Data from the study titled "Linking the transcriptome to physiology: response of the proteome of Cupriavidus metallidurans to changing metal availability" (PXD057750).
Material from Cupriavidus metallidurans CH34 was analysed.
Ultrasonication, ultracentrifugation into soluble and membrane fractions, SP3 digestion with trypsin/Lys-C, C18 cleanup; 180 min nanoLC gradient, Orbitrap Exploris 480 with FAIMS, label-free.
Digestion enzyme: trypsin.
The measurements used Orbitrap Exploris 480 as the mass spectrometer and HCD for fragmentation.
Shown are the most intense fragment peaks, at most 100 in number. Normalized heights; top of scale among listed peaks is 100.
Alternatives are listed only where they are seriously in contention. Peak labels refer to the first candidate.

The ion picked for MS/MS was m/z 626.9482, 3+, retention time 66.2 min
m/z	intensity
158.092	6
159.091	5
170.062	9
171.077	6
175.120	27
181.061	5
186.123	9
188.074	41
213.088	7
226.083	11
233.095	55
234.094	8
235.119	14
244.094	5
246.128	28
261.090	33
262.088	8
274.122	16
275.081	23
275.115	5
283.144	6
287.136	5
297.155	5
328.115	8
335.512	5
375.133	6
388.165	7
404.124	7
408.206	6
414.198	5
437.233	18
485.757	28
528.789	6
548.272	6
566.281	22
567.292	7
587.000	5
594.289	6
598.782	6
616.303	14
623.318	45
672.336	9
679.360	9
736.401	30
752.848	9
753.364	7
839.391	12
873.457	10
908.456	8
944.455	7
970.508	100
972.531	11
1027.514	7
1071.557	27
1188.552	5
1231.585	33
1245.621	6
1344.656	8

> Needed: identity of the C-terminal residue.
Arginine, R.

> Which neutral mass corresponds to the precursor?
Applying (m/z − 1.00728) × 3 yields 1877.823 Da.

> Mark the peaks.
y1 +R	175.120
y5	623.318
y6 +L	736.401
y7 +H	873.457
y7²⁺	437.233
y8 +P	970.508
y8²⁺	485.757
y9 +T	1071.557
y10 +C[Carbamidomethyl]	1231.585
y10²⁺	616.303
y11 +I	1344.656
y12²⁺ +C[Carbamidomethyl]	752.848
b2 +ME	261.090
b3 +N	375.133
y1-NH3	158.092
y2-NH3	287.136
y4-H2O	548.272
a2	233.095
internal PH	235.119
internal C[Carbamidomethyl]I-CO	246.128
internal C[Carbamidomethyl]T	262.088
internal C[Carbamidomethyl]I	274.122
internal NC[Carbamidomethyl]	275.081
internal NC[Carbamidomethyl]I	388.165
internal ENC[Carbamidomethyl]	404.124

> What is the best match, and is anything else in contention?
MENC[Carbamidomethyl]IC[Carbamidomethyl]TPHLGYVER (0.99)
Looks chimeric with: ENFNKPPVIC[Carbamidomethyl]ISASSSK (3+), giving b2 244.094, y4 408.206, y6 566.281, y7 679.360, y8 839.391